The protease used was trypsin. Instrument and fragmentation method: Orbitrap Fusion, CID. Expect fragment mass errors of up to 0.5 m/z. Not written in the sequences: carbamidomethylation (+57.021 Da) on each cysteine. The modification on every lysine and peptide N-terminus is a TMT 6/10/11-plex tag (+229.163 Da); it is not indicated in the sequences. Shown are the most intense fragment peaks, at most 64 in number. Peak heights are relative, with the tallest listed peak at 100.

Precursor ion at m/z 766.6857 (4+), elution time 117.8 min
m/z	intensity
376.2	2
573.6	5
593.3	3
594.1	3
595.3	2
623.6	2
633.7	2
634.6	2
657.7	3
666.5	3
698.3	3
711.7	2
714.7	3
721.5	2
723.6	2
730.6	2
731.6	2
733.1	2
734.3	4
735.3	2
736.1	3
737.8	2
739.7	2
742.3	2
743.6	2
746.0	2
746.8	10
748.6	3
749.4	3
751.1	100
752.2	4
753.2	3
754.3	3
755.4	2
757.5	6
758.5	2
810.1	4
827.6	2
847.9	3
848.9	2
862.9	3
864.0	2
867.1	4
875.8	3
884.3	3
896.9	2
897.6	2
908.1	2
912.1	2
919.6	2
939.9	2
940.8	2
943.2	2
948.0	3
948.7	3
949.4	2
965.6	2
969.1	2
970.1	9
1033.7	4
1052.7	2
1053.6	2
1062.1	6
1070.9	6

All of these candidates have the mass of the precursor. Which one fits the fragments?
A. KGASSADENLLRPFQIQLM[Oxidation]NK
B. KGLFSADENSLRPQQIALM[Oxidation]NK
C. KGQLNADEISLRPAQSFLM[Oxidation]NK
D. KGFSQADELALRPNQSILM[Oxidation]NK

Chosen: C (KGQLNADEISLRPAQSFLM[Oxidation]NK).

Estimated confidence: high
Matched peaks:
376.2: y1
1052.7: b6-H2O
1053.6: b6-H2O iso1